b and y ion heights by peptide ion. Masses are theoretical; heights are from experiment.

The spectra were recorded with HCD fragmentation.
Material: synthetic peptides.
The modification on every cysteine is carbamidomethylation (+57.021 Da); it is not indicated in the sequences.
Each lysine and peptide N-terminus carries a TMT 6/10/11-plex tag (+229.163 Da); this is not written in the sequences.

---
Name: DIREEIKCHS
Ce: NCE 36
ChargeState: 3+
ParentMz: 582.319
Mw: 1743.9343
moz: [243.109,307.695,345.197,372.216,403.139,436.737,437.244,458.281,671.908,700.880,751.924,760.397,872.468,873.481,985.552,1131.567]
rel_int: [110,40,530,40,70,90,60,60,50,1000,70,70,50,90,40,50]
assignment: ["y2+","b3++","b1+","b4++","y3+","b5++","y5++","b2+","b7++","y9++","b8++","y4+","b5+","y5+","b6+","y7+"]

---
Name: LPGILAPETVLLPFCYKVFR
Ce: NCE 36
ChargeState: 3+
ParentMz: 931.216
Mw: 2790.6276
moz: [175.119,322.187,343.254,421.256,440.307,497.328,551.307,610.413,624.842,673.368,723.497,729.910,778.514,786.452,794.534,835.986,886.510,941.577,999.558,1020.629,1035.076,1091.618,1101.608,1121.677,1220.745,1225.198,1248.676,1333.829,1345.729,1446.913,1458.813,1571.897,1670.965,1772.013,1998.108]
rel_int: [40,10,450,10,10,50,10,220,10,360,270,100,10,50,920,20,30,30,150,50,40,30,40,90,90,110,50,60,1000,20,180,130,30,20,50]
assignment: ["y1+","y2+","b1+","y3+","b2+","b3+","y6++","b4+","y7++","y8++","b5+","y9++","y4+","y10++","b6+","y11++","y12++","y5+","y14++","b8+","y15++","y16++","y6+","b9+","b10+","y19++","y7+","b11+","y8+","b12+","y9+","y10+","y11+","y12+","y14+"]

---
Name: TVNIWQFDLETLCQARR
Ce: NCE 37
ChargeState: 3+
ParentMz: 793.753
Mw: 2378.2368
moz: [175.119,265.662,331.218,345.677,402.219,430.286,452.743,517.264,530.316,544.329,573.806,631.320,657.413,690.346,704.854,768.883,803.430,843.493,861.923,904.478,918.465,971.551,975.486,1025.019,1033.521,1103.070,1118.620,1146.605,1233.646,1261.632]
rel_int: [431,15,231,31,31,169,308,46,15,723,877,46,1000,46,62,31,31,323,92,46,31,169,77,77,15,62,31,46,138,15]
assignment: ["y1+","y4++","b1+","y5++","y6++","b2+","y7++","y8++","y4+","b3+","y9++","y10++","b4+","y5+","y11++","y12++","y6+","b5+","y13++","y7+","y14++","b6+","y15++","y16++","y8+","b16++","b7+","y9+","b8+","y10+"]